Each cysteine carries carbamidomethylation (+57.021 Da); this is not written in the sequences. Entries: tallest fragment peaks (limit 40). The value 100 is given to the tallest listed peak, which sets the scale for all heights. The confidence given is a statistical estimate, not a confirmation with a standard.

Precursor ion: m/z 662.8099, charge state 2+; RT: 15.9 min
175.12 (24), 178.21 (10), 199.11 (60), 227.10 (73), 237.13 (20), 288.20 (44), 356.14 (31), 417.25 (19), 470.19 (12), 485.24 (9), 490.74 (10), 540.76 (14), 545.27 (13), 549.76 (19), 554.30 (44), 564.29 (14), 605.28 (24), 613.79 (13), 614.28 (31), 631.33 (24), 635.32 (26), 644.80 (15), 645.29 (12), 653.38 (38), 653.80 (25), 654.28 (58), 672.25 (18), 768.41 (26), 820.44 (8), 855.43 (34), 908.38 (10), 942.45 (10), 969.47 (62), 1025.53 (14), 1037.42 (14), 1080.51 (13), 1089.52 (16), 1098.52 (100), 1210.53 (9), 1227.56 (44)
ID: PEENSDVHELR, probability 0.99
Theoretical neutral mass: 1323.6055 Da; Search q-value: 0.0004; Measured neutral mass: 1323.605 Da
Fragment matches: 175.12 = y1; 199.11 = a2; 227.10 = b2; 237.13 = internal-VH; 288.20 = y2; 356.14 = b3; 417.25 = y3; 470.19 = b4; 485.24 = y8^2+; 540.76 = y9-H2O^2+; 549.76 = y9^2+; 554.30 = y4; 605.28 = y10-H2O^2+; 614.28 = y10^2+; 653.38 = y5; 653.80 = prec-H2O^2+; 672.25 = b6; 768.41 = y6; 855.43 = y7; 908.38 = b8; 969.47 = y8; 1037.42 = b9; 1080.51 = y9-H2O; 1098.52 = y9; 1210.53 = y10-NH3; 1227.56 = y10

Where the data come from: Conditions of this sample: run type: standard; material: synthetic tryptic peptide pool. Spectra were recorded on Orbitrap Fusion ETD using HCD fragmentation. The peptides are synthetic standards.